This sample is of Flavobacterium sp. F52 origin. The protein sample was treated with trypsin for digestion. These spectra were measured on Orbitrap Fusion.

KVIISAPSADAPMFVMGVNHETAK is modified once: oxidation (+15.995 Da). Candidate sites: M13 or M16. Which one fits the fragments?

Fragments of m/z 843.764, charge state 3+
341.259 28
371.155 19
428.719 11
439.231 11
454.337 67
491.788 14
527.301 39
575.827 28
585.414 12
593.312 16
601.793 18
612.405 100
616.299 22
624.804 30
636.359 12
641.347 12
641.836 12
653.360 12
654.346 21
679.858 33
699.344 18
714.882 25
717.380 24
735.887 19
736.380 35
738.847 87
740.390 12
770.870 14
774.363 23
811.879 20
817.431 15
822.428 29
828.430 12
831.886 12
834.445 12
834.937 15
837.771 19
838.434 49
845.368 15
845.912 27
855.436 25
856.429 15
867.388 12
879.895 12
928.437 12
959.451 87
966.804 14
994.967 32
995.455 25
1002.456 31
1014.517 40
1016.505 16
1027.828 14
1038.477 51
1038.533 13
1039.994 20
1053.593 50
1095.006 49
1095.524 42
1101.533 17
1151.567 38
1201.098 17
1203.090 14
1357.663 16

The peptide is KVIISAPSADAPMFVM(ox)GVNHETAK, with the modification on M16. With the modification on M16 there is a fit to y11++ at 624.804, b14++ at 714.882 and y9 at 1002.456; with it on M13 there is not.

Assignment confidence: secure
Peak labels: 612.405 is b6; 959.451 is y18++; 738.847 is y13++; 454.337 is b4; 1038.477 is y20++; 1053.593 is b11; 1095.006 is y21++; 527.301 is b11++; 1151.567 is y22++; 994.967 is y19++; 1002.456 is y9; 624.804 is y11++; 822.428 is precursor-CH4SO+++; 575.827 is b12++; 341.259 is b3; 855.436 is y8; 714.882 is b14++; 774.363 is y14++; 616.299 is y11-NH3++; 371.155 is int(PSAD); 837.771 is precursor-H2O+++; 699.344 is y6; 1101.533 is y10; 1201.098 is y23++; 491.788 is b10++; 641.347 is b13++; 831.886 is y15++; 867.388 is y16++